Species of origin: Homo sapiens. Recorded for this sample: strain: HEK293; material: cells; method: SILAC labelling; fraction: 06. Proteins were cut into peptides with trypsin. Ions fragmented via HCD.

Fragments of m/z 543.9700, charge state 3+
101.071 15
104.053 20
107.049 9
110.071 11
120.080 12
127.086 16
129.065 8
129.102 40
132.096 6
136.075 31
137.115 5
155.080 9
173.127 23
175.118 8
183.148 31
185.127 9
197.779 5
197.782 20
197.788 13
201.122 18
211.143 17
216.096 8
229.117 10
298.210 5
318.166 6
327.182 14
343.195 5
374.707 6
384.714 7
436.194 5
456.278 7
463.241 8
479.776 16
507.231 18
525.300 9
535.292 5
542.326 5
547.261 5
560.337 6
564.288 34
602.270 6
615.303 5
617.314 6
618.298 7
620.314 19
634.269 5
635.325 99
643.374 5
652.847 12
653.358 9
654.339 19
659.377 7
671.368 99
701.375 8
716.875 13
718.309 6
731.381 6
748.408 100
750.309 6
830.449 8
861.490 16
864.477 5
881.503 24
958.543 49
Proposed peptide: KVDLSQPLIATC[+57.0215]RK via the M+1 peak
Reliability: probable
Not ruled out: nothing close
Mods: carbamidomethylation on C12
Calculated monoisotopic mass: 1627.9080 Da
Backbone bonds with an ion: 9 of 13
Matched peaks: 101.071 immonium Q; 129.102 y1-18; 173.127 int LS-28; 185.127 int IA; 201.122 int LS; 211.143 b2-17; 216.096 int SQ; 229.117 int DL; 298.210 int LIA; 318.166 y5^2; 327.182 b6-18^2; 343.195 b3; 374.707 y6^2; 384.714 b7^2; 456.278 b4; 463.241 y3; 479.776 y8^2; 525.300 b5-18; 535.292 y9-17^2; 547.261 y4-17; 564.288 y4; 617.314 y5-18; 618.298 y5-17; 635.325 y5; 643.374 a6; 653.358 b6-18; 654.339 b6-17; 671.368 b6; 701.375 y12^2; 731.381 y6-17; 748.408 y6; 861.490 y7; 864.477 b8-17; 881.503 b8; 958.543 y8